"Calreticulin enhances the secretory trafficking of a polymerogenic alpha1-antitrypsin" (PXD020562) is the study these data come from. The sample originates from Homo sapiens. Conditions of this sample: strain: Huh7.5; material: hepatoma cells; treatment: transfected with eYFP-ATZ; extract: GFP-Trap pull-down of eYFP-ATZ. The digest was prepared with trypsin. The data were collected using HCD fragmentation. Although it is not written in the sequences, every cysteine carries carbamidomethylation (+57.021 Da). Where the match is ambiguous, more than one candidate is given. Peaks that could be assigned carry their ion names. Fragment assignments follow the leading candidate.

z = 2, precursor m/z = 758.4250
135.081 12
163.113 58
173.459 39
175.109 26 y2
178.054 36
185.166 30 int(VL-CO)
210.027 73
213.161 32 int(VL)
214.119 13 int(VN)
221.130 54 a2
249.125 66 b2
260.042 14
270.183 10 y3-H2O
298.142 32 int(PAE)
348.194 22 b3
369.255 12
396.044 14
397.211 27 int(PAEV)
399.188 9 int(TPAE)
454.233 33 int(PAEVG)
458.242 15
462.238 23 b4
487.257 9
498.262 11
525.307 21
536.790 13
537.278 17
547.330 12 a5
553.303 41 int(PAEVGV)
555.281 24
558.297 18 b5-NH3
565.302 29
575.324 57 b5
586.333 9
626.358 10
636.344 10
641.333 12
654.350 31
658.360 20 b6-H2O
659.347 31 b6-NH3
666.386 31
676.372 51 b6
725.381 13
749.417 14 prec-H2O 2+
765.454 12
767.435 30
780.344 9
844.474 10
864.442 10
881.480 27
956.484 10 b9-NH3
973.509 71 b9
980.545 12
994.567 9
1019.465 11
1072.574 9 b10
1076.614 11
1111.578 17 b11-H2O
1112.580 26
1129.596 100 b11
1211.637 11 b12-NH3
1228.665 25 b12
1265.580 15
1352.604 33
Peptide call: TFVNITPAEVGVLVG, near certain, 99%
Modified residues: none
Elemental formula: C70H114N16O21
Calculated monoisotopic mass: 1514.8344 Da
Explained intensity: 54%
Bond coverage: 10 of 14
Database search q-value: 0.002
From protein: Profilin-1 (PFN1, P07737)
Precursor neutral mass: 1514.835 Da
Order taken from the database: T1-F2, P7-E9, V14-G15